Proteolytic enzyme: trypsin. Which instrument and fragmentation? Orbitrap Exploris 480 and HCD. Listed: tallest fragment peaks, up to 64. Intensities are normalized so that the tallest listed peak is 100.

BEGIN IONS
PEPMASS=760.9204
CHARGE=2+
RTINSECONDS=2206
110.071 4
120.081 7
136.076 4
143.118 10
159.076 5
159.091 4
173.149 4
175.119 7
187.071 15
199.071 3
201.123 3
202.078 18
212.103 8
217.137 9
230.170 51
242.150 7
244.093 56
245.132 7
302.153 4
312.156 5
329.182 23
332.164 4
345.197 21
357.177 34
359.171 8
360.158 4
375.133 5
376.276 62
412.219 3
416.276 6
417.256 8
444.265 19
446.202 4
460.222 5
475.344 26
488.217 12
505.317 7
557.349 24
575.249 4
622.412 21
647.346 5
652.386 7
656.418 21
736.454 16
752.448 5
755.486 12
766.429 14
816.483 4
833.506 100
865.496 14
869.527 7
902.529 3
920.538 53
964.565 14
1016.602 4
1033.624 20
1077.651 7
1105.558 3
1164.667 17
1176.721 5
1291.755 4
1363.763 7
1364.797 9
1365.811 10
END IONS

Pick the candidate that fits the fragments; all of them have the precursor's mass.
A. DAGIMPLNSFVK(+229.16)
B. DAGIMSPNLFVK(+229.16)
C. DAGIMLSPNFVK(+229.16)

Select C (DAGIMLSPNFVK(+229.16)). The number of matched b and y ions is 9 for A, 10 for B and 12 for C.

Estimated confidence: near certain
Assigned peaks:
120.081 → imm. F
159.076 → a2
187.071 → b2
201.123 → internal-LS
212.103 → internal-PN
217.137 → internal-IM-CO
230.170 → cleaved tag
242.150 → internal-AGI
244.093 → b3
245.132 → internal-IM
302.153 → internal-GIM
329.182 → a4
332.164 → internal-MLS
357.177 → b4
359.171 → internal-PNF
376.276 → y1
412.219 → internal-LSPN
446.202 → internal-SPNF
460.222 → a5
475.344 → y2
488.217 → b5
622.412 → y3
736.454 → y4
816.483 → y5-NH3
833.506 → y5
902.529 → y6-H2O
920.538 → y6
1016.602 → y7-NH3
1033.624 → y7
1164.667 → y8